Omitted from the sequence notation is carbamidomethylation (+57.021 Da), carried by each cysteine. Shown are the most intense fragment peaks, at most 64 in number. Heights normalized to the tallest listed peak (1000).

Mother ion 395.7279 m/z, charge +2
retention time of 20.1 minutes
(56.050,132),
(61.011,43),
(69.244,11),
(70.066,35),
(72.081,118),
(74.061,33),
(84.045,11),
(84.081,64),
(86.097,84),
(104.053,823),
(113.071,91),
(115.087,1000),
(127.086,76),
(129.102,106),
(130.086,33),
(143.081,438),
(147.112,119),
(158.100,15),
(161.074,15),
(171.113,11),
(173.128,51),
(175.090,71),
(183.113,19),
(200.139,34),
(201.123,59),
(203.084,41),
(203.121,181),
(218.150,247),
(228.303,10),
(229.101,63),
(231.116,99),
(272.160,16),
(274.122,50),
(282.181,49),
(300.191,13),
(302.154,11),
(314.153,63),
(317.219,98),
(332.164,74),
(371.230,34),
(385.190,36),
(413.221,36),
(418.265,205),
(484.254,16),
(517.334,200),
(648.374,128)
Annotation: 147.112 is y1 +K, 218.150 is y2 +A, 317.219 is y3 +V, 418.265 is y4 +T, 517.334 is y5 +V, 648.374 is y6 +M, 143.081 is b2 +AA, 274.122 is b3 +M, 129.102 is y1-H2O, 130.086 is y1-NH3, 200.139 is y2-H2O, 201.123 is y2-NH3, 300.191 is y3-NH3, 115.087 is a2, 171.113 is VA internal, 175.090 is AM-CO internal, 203.084 is AM internal, 203.121 is MV-CO internal, 231.116 is MV internal, 272.160 is TVA internal, 302.154 is AMV internal, 314.153 is MVT-H2O internal, 332.164 is MVT internal, 371.230 is VTVA internal, 72.081 is Imm-V, 74.061 is Imm-T, 84.081 is Imm-K-NH3, 104.053 is Imm-M
Call: AAMVTVAK
Confidence: 0.99
Competing matches: none
Monoisotopic mass: 789.4419 Da
Matched intensity: 85%
Backbone bonds with an ion: 6 of 7
From protein: Protein GrpE (grpE, Q7ABI1)
Measured neutral mass: 789.441 Da

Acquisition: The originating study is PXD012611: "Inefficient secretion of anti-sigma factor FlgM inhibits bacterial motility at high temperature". The sample under study is from Escherichia coli. Conditions of this sample: run type: fraction series; material: cells; pool: peptides of all growth temperatures (37°C and 42°C); extract: high pH reversed-phase peptide fraction. Protein cleavage by trypsin. Instrument for these spectra: Q Exactive.